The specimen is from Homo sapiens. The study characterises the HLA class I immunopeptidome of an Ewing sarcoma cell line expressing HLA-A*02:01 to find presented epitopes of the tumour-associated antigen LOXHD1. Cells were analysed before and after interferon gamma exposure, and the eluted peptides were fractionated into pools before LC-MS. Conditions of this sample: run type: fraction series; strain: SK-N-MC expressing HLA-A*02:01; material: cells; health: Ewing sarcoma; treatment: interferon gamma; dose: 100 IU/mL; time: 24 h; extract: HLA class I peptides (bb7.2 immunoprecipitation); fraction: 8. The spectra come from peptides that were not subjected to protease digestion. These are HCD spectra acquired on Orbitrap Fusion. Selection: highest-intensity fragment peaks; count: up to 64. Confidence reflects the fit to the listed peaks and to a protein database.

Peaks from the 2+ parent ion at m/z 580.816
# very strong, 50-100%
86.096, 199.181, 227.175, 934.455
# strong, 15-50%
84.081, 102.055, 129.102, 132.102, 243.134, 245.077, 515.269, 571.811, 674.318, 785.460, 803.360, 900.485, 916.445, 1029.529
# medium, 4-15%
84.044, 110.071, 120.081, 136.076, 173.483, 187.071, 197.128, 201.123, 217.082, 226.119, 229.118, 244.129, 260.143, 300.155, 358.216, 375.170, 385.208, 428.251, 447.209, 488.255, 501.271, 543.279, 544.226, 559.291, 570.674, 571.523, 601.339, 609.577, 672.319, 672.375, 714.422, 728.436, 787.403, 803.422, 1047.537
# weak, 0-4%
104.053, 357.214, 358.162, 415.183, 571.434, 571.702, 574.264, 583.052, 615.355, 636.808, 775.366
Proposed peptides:
1. ILMKDLADEL (prob. 0.99)
PTMs: none; Calculated mass: 1159.6159 Da; Share of listed intensity explained: 78%; Protein's organism: Homo sapiens; Precursor neutral mass: 1159.617 Da
Ions assigned:
132.102,y1 +L
447.209,y4 +ADE
803.422,y7 +KDL
934.455,y8 +M
1047.537,y9 +L
227.175,b2 +IL
358.216,b3 +M
601.339,b5 +KD
714.422,b6 +L
785.460,b7 +A
900.485,b8 +D
1029.529,b9 +E
515.269,b9(2+)
243.134,y2-H2O
358.162,y3-H2O
916.445,y8-H2O
199.181,a2
571.811,p-H2O(2+)
187.071,int AD
201.123,int DL-CO
217.082,int DE-CO
229.118,int DL
244.129,int KD
245.077,int DE
260.143,int MK
300.155,int DLA
357.214,int KDL
375.170,int MKD
415.183,int DLAD
428.251,int KDLA
488.255,int LMKD
84.044,imm. E-H2O
84.081,imm. K-NH3
86.096,imm. L/I
102.055,imm. E
104.053,imm. M